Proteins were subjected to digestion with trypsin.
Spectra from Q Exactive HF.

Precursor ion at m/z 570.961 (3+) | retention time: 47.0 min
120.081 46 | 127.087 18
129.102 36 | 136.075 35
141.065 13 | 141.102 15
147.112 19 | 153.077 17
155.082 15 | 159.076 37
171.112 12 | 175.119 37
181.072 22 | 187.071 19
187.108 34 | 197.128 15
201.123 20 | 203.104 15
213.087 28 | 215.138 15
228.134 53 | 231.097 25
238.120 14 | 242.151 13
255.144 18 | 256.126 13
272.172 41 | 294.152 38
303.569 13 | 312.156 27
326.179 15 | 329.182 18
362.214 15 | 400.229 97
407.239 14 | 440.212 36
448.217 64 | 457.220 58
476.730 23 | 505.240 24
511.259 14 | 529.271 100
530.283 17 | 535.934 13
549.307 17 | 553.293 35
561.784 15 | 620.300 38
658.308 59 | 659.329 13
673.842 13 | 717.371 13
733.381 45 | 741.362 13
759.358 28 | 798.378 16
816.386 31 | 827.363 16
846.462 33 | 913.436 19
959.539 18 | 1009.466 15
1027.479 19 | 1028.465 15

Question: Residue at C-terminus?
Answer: Arginine, symbol R.

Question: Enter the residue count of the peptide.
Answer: It has 17 residues.

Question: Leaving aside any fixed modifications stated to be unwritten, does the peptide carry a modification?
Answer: None.

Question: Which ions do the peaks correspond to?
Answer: 175.119 [y1 +R], 272.172 [y2 +P], 400.229 [y4 +GA], 529.271 [y5 +E], 658.308 [y6 +E], 759.358 [y7 +T], 816.386 [y8 +G], 913.436 [y9 +P], 457.220 [y9++], 1027.479 [y11 +GG], 231.097 [b2 +ET], 255.144 [y2-NH3], 326.179 [y3-NH3], 511.259 [y5-H2O], 798.378 [y8-H2O], 448.217 [y9-H2O++], 476.730 [y10-H2O++], 1009.466 [y11-H2O], 505.240 [y11-H2O++], 561.784 [y12-H2O++], 213.087 [b2-H2O], 312.156 [b3-H2O], 440.212 [b4-H2O], 553.293 [b5-H2O], 203.104 [a2], 127.087 [internal-GP-CO], 141.065 [internal-GT-H2O], 155.082 [internal-GP], 159.076 [internal-GT], 171.112 [internal-LG], 187.071 [internal-EG], 201.123 [internal-TV], 228.134 [internal-VQ], 238.120 [internal-PGT-H2O], 242.151 [internal-QL], 256.126 [internal-PGT], 329.182 [internal-TVQ]

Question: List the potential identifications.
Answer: ETVQLLGGPGTEEGAPR (99%)

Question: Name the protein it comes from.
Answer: (3R)-3-hydroxyacyl-CoA dehydrogenase (HSD17B8, A0AAF6DLJ3), residues 48 to 64.

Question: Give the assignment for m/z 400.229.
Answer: Assignment for m/z 400.229: y4, i.e. the last 4 residues (GAPR), charge 1+.

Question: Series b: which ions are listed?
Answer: b2.